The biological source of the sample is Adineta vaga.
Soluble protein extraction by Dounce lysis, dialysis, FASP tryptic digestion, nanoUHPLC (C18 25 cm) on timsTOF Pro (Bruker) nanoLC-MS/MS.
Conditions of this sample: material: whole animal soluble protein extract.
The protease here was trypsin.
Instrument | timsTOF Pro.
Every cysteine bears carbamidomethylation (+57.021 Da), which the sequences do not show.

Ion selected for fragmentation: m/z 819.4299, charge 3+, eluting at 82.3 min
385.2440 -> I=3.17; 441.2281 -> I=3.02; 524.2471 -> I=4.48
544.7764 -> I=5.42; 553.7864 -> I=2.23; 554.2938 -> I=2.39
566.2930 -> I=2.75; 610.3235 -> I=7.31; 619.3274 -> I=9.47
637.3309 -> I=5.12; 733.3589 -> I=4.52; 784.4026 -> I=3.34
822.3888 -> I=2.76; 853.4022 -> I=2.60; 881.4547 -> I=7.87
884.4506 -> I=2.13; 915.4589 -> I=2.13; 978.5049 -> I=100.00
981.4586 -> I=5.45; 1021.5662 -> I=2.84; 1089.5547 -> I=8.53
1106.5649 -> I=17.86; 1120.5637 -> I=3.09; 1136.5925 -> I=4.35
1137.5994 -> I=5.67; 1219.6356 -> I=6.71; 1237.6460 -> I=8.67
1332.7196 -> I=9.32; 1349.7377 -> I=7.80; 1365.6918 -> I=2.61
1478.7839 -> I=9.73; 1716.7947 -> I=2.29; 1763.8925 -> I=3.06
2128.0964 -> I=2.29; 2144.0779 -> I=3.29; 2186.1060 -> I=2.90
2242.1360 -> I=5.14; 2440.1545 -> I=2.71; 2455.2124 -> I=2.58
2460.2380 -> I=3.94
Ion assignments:
mz,ion
524.2471,y4
637.3309,y5
784.4026,y6
881.4547,y7
441.2281,y7++
978.5049,y8
1106.5649,y9
553.7864,y9++
1219.6356,y10
610.3235,y10++
2242.1360,y20
385.2440,b4
1021.5662,b10
1136.5925,b11
1237.6460,b12
619.3274,b12++
1478.7839,b14
544.7764,y9-H2O++
1332.7196,b13-H2O
733.3589,int. PPFIYD
1137.5994,b11 isotope
Proposed peptide: TLVAIGTHDLDTIQPPFIYDAR
Certainty: 0.99
Modified residues: none | Mass error: -2.8 ppm | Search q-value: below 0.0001 | Neutral mass: 2455.268 Da | Order not shown by the fragments: T1-L2, V3-A4, I5-L10, Y19-R22